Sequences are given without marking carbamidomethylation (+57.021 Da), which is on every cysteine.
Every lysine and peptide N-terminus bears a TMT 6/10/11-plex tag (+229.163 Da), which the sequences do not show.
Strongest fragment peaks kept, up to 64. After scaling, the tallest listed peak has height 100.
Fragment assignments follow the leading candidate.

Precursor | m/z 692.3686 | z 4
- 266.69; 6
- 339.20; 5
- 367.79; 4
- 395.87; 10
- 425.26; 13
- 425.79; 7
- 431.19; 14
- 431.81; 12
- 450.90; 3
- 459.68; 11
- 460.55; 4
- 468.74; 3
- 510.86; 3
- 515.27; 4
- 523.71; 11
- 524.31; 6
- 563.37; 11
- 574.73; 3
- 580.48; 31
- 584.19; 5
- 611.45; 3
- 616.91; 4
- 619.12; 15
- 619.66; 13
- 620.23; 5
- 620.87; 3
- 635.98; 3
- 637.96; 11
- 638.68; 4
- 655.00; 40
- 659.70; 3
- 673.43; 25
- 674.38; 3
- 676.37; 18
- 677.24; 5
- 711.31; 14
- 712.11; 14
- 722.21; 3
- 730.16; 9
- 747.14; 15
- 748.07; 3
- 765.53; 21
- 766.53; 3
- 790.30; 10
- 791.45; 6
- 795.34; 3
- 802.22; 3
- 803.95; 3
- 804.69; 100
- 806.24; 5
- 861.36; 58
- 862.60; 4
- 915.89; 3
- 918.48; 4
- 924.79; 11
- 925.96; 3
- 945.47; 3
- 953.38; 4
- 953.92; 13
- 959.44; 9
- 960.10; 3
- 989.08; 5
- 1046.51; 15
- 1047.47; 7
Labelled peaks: y5 2+ = 425.26, y10 2+ = 655.00, y11 2+ = 711.31, y12 2+ = 747.14, y13 2+ = 804.69, y15 2+ = 924.79, y16 2+ = 953.92, y17 2+ = 989.08, b3 = 563.37, b4 = 676.37, b5 = 790.30, b5 2+ = 395.87, b7 = 918.48, b7 2+ = 459.68, b8 = 1046.51, b8 2+ = 523.71, b9 2+ = 580.48, b10 2+ = 637.96, b11 2+ = 673.43, b12 2+ = 730.16, b13 2+ = 765.53, b17 2+ = 959.44, b6 or y14 2+ = 861.36, b4 13C = 677.24, b5 13C = 791.45, b8 13C = 1047.47
First choice: GEFINAGQIDALAAM[+15.9949]VADSN[+0.9840]KR
Match confidence: 98%
Close rivals: nothing close
Elemental formula: C113[13C]8H198N30[15N]2O39S
Monoisotopic mass: 2765.4424 Da
Mass error: +1.1 ppm
Intensity explained: 72%
Backbone bonds with an ion: 12 of 21

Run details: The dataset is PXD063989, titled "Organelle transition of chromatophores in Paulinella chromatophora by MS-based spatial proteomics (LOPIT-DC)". The biological source of the sample is Paulinella chromatophora. Spatial proteomics (LOPIT-DC) of the amoeba Paulinella chromatophora to map protein localisation, including the recently acquired photosynthetic chromatophore organelle. Four independent cultures were lysed and fractionated by differential ultracentrifugation into 10 fractions plus whole cell lysate, which were TMT-labelled and pooled per replicate. Sample details: material: cells; channels: 10 differential centrifugation fractions plus whole cell lysate. Cleavage enzyme: trypsin. Recorded with CID fragmentation (instrument: Orbitrap Fusion Lumos). MS2 resolution: low (0.5 m/z tolerance).